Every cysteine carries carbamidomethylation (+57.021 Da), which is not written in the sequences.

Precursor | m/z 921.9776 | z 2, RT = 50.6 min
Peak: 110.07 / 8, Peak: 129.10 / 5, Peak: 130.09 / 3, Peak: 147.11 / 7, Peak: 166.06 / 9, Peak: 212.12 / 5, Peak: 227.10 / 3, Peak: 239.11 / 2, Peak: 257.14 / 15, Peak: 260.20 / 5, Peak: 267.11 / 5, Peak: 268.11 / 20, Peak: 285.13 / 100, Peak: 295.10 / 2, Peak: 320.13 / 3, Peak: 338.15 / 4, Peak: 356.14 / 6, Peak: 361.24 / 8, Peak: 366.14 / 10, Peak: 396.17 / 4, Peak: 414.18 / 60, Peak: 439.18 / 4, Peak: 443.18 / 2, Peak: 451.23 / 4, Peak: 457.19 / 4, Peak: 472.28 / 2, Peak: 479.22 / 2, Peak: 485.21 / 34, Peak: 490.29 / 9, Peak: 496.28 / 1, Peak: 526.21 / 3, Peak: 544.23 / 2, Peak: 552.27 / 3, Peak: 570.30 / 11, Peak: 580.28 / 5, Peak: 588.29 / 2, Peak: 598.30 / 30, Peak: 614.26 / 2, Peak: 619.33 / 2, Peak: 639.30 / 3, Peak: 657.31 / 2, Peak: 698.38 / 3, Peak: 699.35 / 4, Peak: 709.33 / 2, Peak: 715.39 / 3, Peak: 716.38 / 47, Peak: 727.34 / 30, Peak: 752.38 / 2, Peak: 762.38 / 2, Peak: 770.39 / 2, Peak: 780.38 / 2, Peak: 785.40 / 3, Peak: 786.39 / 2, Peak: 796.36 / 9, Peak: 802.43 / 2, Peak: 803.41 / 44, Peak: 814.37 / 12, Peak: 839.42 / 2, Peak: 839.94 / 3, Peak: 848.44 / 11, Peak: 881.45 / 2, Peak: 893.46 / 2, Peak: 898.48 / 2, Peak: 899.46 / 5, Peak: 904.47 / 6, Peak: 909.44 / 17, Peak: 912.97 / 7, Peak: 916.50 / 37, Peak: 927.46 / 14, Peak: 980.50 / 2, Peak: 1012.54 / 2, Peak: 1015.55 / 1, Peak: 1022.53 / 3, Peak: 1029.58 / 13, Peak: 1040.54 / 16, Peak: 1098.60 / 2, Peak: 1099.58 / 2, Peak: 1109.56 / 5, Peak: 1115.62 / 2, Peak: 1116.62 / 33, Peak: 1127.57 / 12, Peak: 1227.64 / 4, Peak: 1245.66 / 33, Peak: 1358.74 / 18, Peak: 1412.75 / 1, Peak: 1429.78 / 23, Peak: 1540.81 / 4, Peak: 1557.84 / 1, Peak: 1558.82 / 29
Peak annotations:
y(1) +K 147.11
y(2) +L 260.20
y(3) +T 361.24
y(4) +E 490.29
y(5) +Q(deam) 619.33
y(6) +P 716.38
y(7) +S 803.41
y(8) +L 916.50
y(9) +I 1029.58
y(10) +S 1116.62
y(11) +E 1245.66
y(12) +L 1358.74
y(13) +A 1429.78
y(13)++ 715.39
y(14) +E 1558.82
y(15)++ +H 848.44
b(2) +FH 285.13
b(3) +E 414.18
b(4) +A 485.21
b(5) +L 598.30
b(6) +E 727.34
b(7) +S 814.37
b(8) +I 927.46
b(9) +L 1040.54
b(10) +S 1127.57
y(1)-H2O 129.10
y(1)-NH3 130.09
y(4)-H2O 472.28
y(6)-H2O 698.38
y(6)-NH3 699.35
y(7)-H2O 785.40
y(7)-NH3 786.39
y(8)-H2O 898.48
y(10)-H2O 1098.60
y(10)-NH3 1099.58
y(11)-H2O 1227.64
y(13)-NH3 1412.75
y(14)-H2O 1540.81
b(3)-H2O 396.17
b(6)-H2O 709.33
b(7)-H2O 796.36
b(8)-H2O 909.44
b(9)-H2O 1022.53
b(10)-H2O 1109.56
a(2) 257.14
a(5) 570.30
a(8) 899.46
precursor-H2O++ 912.97
internal PQ(deam) 227.10
internal HE-CO 239.11
internal HE 267.11
internal HEA-H2O 320.13
internal HEA 338.15
internal PQ(deam)E 356.14
internal SPQ(deam)E 443.18
internal HEAL 451.23
immonium H 110.07
Best hit: FHEALESILSPQ(deam)ETLK (very strong)
PTMs: deamidation on Q12; Intensity explained: 87%; Bond coverage: 15 of 15; Protein: Mitochondrial genome maintenance exonuclease 1 (MGME1, Q9BQP7); Residues: 179-194; Observed mass: 1841.941 Da; Order not fixed by the main ion series: none

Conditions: Sampled organism(s): Homo sapiens. Cleavage enzyme: trypsin. The fragments were produced by HCD.